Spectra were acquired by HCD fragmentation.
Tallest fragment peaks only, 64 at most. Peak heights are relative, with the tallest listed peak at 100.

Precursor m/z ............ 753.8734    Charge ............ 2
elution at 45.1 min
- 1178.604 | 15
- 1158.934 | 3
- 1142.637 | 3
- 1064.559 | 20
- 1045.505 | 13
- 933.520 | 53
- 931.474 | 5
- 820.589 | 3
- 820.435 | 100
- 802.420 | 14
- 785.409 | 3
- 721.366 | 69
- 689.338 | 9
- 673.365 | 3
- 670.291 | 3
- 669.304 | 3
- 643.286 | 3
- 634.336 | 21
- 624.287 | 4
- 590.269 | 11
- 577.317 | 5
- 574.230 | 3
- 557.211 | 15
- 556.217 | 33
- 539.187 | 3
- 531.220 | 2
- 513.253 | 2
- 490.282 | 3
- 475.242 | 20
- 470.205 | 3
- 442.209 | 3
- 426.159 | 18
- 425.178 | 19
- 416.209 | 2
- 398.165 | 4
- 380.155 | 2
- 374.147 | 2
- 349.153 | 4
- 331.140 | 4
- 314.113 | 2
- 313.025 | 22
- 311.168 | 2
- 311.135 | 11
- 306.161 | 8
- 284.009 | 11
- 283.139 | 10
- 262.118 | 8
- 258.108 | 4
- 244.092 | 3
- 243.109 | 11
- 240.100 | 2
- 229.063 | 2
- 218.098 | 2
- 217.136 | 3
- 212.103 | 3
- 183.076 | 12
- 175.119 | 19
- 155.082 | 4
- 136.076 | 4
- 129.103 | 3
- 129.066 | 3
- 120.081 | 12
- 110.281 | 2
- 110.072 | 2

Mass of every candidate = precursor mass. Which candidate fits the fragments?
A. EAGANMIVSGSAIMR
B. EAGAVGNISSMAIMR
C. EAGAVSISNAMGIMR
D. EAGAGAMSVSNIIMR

A fits best. Matched b and y ions by option: 12 for A, 5 for B, 4 for C and 4 for D.

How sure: near certain, 99%
Assigned peaks: 820.435: y8; 721.366: y7; 933.520: y9; 556.217: b6-H2O; 634.336: y6; 1064.559: y10; 175.119: y1; 425.178: b5-H2O; 426.159: b5-NH3; 1178.604: y11; 802.420: y8-H2O; 183.076: b2-H2O; 311.135: b4-H2O; 243.109: int(GAN); 306.161: y2; 577.317: y5; 258.108: b3; 129.066: int(AG); 669.304: b7-H2O; 670.291: b7-NH3; 490.282: y4; 574.230: b6; 374.147: int(GANM); 240.100: b3-H2O